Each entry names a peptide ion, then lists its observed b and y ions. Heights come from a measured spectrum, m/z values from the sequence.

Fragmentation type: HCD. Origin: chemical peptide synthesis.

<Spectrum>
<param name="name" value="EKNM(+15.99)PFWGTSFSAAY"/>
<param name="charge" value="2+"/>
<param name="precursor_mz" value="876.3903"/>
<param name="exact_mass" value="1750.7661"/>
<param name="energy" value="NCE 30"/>
<mz>182.081 253.118 258.145 324.155 372.188 411.187 519.223 554.250 558.256 597.766 616.276 645.288 671.300 714.816 746.336 750.335 763.344 785.853 803.357 949.424 989.436 1006.445 1107.493 1194.525 1233.557 1341.593 1499.662 1570.699</mz>
<h>999 835 29 93 77 71 368 41 48 67 39 42 70 121 91 180 181 114 44 211 145 47 91 93 87 71 55 50</h>
<ion>"y1" "y2" "b2" "y3" "b3" "y4" "b4" "b9++" "y5" "b10++" "b5" "y6" "b11++" "b12++" "y7" "b13++" "b6" "b14++" "y8" "b7" "y9" "b8" "b9" "b10" "y11" "b11" "b13" "b14"</ion>
</Spectrum>

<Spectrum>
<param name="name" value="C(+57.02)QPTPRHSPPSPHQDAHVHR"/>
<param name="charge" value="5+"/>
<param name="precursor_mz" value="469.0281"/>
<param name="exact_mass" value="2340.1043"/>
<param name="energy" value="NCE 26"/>
<mz>175.119 274.656 289.096 310.175 312.178 366.185 411.246 431.718 448.216 459.897 500.247 534.594 548.305 548.773 592.289 618.979 623.293 640.816 652.661 689.342 862.428</mz>
<h>233 75 524 470 82 208 208 62 54 333 254 55 59 357 652 999 77 442 245 243 64</h>
<ion>"y1" "y4++" "b2" "y5++" "y2" "y9+++" "y3" "y7++" "b12+++" "y12+++" "y8++" "y14+++" "y4" "y9++" "y10++" "y16+++" "b11++" "y11++" "y17+++" "y12++" "y7"</ion>
</Spectrum>

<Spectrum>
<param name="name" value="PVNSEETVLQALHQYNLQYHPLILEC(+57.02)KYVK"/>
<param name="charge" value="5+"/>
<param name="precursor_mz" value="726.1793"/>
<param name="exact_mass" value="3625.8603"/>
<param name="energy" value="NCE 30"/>
<mz>147.113 197.128 246.181 311.171 349.189 398.203 409.245 527.246 537.340 631.862 656.289 694.368 697.370 700.392 757.336 773.897 781.924 782.740 820.435 821.408 826.413 844.114 855.428 856.405 859.103 886.800 902.495 912.450 924.495 939.497 957.518 959.516 968.992 969.489 991.200 1041.048 1052.581 1097.547 1105.077 1173.607 1231.609 1262.718 1265.667 1399.777</mz>
<h>475 747 191 508 196 257 313 434 113 514 661 140 263 254 574 90 129 292 150 160 291 297 180 305 77 137 117 95 644 377 306 108 70 231 101 229 243 211 103 249 82 999 167 133</h>
<ion>"y1" "b2" "y2" "b3" "y5++" "b4" "y3" "b5" "y4" "y10++" "b6" "y16+++" "y5" "y11++" "b7" "b14++" "y12++" "y18+++" "y19+++" "b21+++" "y6" "y20+++" "b15++" "b8" "b22+++" "y21+++" "y14++" "b16++" "y22+++" "y7" "y23+++" "y15++" "b17++" "b9" "y24+++" "y16++" "y8" "b10" "y17++" "y18++" "b21++" "y10" "y20++" "y11"</ion>
</Spectrum>

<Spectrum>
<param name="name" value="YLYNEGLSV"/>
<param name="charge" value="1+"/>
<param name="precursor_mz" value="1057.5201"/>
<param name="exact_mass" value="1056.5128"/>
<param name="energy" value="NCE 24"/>
<mz>205.118 277.155 375.224 440.218 504.266 554.261 618.309 683.304 740.325 781.373 853.409 894.457 940.441</mz>
<h>25 94 31 64 130 207 350 686 388 416 999 48 466</h>
<ion>"y2" "b2" "y4" "b3" "y5" "b4" "y6" "b5" "b6" "y7" "b7" "y8" "b8"</ion>
</Spectrum>

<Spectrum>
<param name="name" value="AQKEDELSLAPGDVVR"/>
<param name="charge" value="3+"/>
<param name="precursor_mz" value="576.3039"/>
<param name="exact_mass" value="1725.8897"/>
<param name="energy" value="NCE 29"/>
<mz>175.119 200.103 321.682 351.159 357.201 373.256 407.701 451.217 457.241 488.283 545.304 572.267 642.357 701.310 713.394 814.394 826.478 901.426 913.510 1014.510 1085.547</mz>
<h>31 22 413 5 47 59 7 30 7 25 121 16 999 50 175 48 48 142 43 35 34</h>
<ion>"y1" "b2" "y6++" "b6++" "y7++" "y3" "b7++" "b8++" "b4" "y4" "y5" "b5" "y6" "b6" "y7" "b7" "y8" "b8" "y9" "b9" "b10"</ion>
</Spectrum>

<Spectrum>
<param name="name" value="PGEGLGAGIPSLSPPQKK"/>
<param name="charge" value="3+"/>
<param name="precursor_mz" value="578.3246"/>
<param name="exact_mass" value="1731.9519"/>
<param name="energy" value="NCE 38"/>
<mz>147.113 155.081 275.208 284.124 341.146 442.764 454.230 491.290 500.319 511.251 582.288 597.372 639.310 684.404 752.394 797.488 884.520 936.479 981.573</mz>
<h>409 155 96 199 229 51 124 267 268 146 92 999 372 443 223 145 308 47 484</h>
<ion>"y1" "b2" "y2" "b3" "b4" "y8++" "b5" "y9++" "y4" "b6" "b7" "y5" "b8" "y6" "b9" "y7" "y8" "b11" "y9"</ion>
</Spectrum>

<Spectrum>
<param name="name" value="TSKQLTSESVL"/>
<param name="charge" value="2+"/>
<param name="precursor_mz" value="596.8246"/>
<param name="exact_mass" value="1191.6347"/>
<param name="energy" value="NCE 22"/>
<mz>132.102 189.087 231.170 317.182 318.202 373.706 438.227 445.241 447.245 481.743 502.785 531.277 534.277 546.301 558.325 635.325 659.372 746.404 748.409 875.447 876.467 962.479 1004.562 1061.547 1091.594</mz>
<h>268 115 409 95 168 4 157 88 78 981 17 999 242 18 518 256 387 105 40 276 130 643 88 275 6</h>
<ion>"y1" "b2" "y2" "b3" "y3" "b7++" "b8++" "b4" "y4" "b9++" "y9++" "b10++" "y5" "y10++" "b5" "y6" "b6" "b7" "y7" "b8" "y8" "b9" "y9" "b10" "y10"</ion>
</Spectrum>

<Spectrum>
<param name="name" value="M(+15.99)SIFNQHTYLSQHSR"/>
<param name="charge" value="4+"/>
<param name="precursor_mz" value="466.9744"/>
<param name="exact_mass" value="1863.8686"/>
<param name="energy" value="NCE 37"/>
<mz>175.119 200.109 235.075 243.133 262.151 307.654 348.159 364.196 399.210 445.728 457.557 488.221 495.227 496.251 506.580 527.268 564.781 614.300 628.810 685.832 727.385 733.840 759.366 890.448 991.496 1128.554</mz>
<h>298 193 121 59 499 149 112 78 785 36 55 34 48 113 79 334 247 999 26 86 540 27 95 412 496 130</h>
<ion>"y1" "y3++" "b2" "y6+++" "y2" "y5++" "b3" "y6++" "y3" "y7++" "y11+++" "b8++" "b4" "y8++" "y12+++" "y4" "y9++" "y5" "y10++" "y11++" "y6" "b12++" "y12++" "y7" "y8" "y9"</ion>
</Spectrum>

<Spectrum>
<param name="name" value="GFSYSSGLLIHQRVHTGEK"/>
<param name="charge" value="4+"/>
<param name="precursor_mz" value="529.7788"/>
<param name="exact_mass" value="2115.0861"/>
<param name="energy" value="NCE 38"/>
<mz>147.113 205.097 276.155 276.156 292.129 333.177 434.225 477.759 546.289 571.283 602.831 659.373 715.915 744.426 787.942 826.453 831.458 954.512 1091.570</mz>
<h>999 410 181 181 149 273 402 119 420 299 262 343 128 273 319 204 703 304 359</h>
<ion>"y1" "b2" "y2" "y7+++" "b3" "y3" "y4" "y8++" "y9++" "y5" "y10++" "y11++" "y12++" "y13++" "y14++" "y7" "y15++" "y8" "y9"</ion>
</Spectrum>

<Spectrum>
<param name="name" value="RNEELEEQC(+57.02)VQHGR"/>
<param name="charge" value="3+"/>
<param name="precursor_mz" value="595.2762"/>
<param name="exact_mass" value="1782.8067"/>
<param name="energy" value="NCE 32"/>
<mz>175.119 185.103 232.140 249.133 265.122 271.151 298.667 321.664 369.199 378.682 386.185 400.194 442.711 450.707 497.258 507.233 514.736 529.237 571.754 594.751 596.326 628.296 642.321 692.817 708.315 756.357 771.363 776.844 805.355 814.360 884.416 900.406 1013.458 1028.464 1142.501 1188.495 1287.563 1415.622</mz>
<h>86 142 402 40 30 36 95 48 557 167 93 127 95 128 909 136 63 667 42 130 707 32 839 12 8 846 999 39 26 49 271 578 161 317 46 123 65 77</h>
<ion>"y1" "y3++" "y2" "y4++" "b4++" "b2" "y5++" "b5++" "y3" "y6++" "b6++" "b3" "y7++" "b7++" "y4" "y8++" "b8++" "b4" "y9++" "b9++" "y5" "y10++" "b5" "y11++" "b11++" "y6" "b6" "b12++" "b13++" "y13++" "y7" "b7" "y8" "b8" "y9" "b9" "b10" "b11"</ion>
</Spectrum>

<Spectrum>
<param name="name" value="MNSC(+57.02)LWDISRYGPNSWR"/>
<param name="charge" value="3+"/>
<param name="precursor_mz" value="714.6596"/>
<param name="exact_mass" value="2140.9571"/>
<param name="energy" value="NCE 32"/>
<mz>175.119 246.091 333.123 361.198 448.230 518.260 561.776 562.273 618.318 659.326 675.831 716.347 768.871 825.413 879.411 905.428 948.944 1005.966</mz>
<h>213 270 128 29 28 29 143 69 659 77 468 95 972 624 115 412 999 518</h>
<ion>"y1" "b2" "b3" "y2" "y3" "y8++" "y9++" "y4" "y10++" "y5" "y11++" "y6" "y12++" "y13++" "y7" "y14++" "y15++" "y16++"</ion>
</Spectrum>

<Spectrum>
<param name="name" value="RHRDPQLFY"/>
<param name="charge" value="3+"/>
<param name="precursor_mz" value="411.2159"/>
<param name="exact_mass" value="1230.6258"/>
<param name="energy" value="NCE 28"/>
<mz>182.081 283.151 294.167 329.150 331.678 395.707 450.268 452.249 525.783 565.295 903.491</mz>
<h>563 211 12 93 11 734 14 999 852 151 9</h>
<ion>"y1" "b4++" "b2" "y2" "b5++" "b6++" "b3" "b7++" "b8++" "b4" "b7"</ion>
</Spectrum>

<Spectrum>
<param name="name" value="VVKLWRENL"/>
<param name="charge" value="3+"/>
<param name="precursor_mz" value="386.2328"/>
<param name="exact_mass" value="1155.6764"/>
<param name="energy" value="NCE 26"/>
<mz>132.102 199.144 246.145 327.239 359.188 375.187 391.755 415.730 440.323 456.277 479.777 513.298 529.311 531.289 717.368 830.452 958.547</mz>
<h>149 185 16 21 5 5 14 38 55 71 860 357 963 111 505 999 36</h>
<ion>"y1" "b2" "y2" "b3" "y5++" "y3" "b6++" "y6++" "b4" "b7++" "y7++" "b8++" "y8++" "y4" "y5" "y6" "y7"</ion>
</Spectrum>

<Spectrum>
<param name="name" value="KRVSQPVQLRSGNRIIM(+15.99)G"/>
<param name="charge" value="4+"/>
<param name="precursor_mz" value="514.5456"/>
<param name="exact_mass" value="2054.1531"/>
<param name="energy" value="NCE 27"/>
<mz>223.075 236.156 300.185 348.711 398.245 398.247 471.304 486.273 566.816 599.362 611.703 630.846 643.027 660.714 680.380 728.906</mz>
<h>35 34 95 130 241 241 21 574 102 257 83 923 39 28 193 999</h>
<ion>"y2" "b4++" "b5++" "b6++" "b7++" "b10+++" "b4" "y13+++" "y10++" "b5" "b16+++" "y11++" "y17+++" "b17+++" "y12++" "y13++"</ion>
</Spectrum>